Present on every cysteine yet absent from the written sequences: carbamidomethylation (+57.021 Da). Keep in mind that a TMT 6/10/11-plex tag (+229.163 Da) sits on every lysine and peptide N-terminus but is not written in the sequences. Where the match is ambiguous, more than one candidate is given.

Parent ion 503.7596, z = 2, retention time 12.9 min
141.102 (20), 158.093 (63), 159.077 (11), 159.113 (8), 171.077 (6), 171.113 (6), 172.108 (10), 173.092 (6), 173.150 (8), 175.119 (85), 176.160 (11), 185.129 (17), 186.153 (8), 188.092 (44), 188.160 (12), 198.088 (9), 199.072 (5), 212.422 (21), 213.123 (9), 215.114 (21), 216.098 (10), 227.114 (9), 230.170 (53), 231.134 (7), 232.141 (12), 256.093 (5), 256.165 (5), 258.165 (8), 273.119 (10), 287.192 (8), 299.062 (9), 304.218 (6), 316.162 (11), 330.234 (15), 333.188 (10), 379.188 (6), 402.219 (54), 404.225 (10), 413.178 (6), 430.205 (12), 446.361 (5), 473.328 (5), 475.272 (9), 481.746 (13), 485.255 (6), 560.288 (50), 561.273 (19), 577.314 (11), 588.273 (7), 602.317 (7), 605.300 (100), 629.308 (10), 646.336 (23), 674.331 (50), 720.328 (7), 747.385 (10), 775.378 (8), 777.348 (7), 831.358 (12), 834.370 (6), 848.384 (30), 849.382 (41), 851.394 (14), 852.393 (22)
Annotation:
* 175.12 = y1+
* 232.14 = y2+
* 333.19 = y3+
* 605.30 = y6+
* 720.33 = y7+
* 287.19 = b1+
* 402.22 = b2+
* 560.29 = b4+
* 674.33 = b5+
* 775.38 = b6+
* 158.09 = y1-NH3+
* 215.11 = y2-NH3+
* 316.16 = y3-NH3+
* 430.21 = y4-NH3+
* 588.27 = y6-NH3+
* 485.26 = b3-H2O+
* 475.27 = a3+
* 646.34 = a5+
* 747.39 = a6+
* 159.08 = internal TG
* 198.09 = internal NT-H2O
* 216.10 = internal NT
* 273.12 = internal TGN
* 230.17 = intact tag
Ranked matches: {"GDTGNTGR": "99%"}
Modified residues: only the fixed ones
Elemental formula: C36[13C]4H68N13[15N]O16
Species: Mus musculus
Neutral mass: 1005.505 Da

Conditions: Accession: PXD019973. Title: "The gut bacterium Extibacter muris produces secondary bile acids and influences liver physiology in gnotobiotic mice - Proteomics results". Sample source (organism): Mus musculus. Experimental condition: material: liver. Digested with trypsin. Analysis was carried out on Q Exactive HF.